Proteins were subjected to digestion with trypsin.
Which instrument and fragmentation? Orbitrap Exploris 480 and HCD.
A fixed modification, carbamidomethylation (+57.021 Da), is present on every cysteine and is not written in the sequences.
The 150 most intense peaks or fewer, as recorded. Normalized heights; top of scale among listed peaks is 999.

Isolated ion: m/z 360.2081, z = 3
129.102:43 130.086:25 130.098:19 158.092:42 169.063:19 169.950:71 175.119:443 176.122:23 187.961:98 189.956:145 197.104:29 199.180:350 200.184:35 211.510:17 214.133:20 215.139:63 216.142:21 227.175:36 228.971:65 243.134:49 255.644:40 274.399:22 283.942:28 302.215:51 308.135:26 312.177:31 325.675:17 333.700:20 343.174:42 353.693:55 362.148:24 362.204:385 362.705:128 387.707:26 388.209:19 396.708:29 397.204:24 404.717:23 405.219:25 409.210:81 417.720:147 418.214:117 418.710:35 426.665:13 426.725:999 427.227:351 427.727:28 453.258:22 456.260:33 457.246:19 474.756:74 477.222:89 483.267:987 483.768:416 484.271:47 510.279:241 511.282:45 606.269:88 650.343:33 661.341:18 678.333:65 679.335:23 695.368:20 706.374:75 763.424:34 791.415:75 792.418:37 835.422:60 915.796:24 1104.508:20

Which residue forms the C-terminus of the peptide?
R, arginine.

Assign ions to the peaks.
y1-NH3 = 158.092; y1 = 175.119; y1 iso1 = 176.122; a2 = 199.180; a2 iso1 = 200.184; internal-IE-CO = 215.139; internal-IE-CO iso1 = 216.142; b2 = 227.175; internal-IE = 243.134; y4++ = 255.644; y2 = 312.177; b6++ = 333.700; internal-EGR = 343.174; y6-NH3++ = 353.693; y6++ = 362.204; y6++ iso1 = 362.705; y7-H2O++ = 417.720; y7-NH3++ = 418.214; y7++ = 426.725; y7++ iso1 = 427.227; y7++ iso2 = 427.727; internal-IEGR = 456.260; y8-NH3++ = 474.756; y8++ = 483.267; y8++ iso1 = 483.768; y8++ iso2 = 484.271; y4 = 510.279; y4 iso1 = 511.282; y6-NH3 = 706.374; y7-NH3 = 835.422

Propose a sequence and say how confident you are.
IIEGRPTHR [99%]

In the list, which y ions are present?
y1, y2, y4, y6, y7 and y8.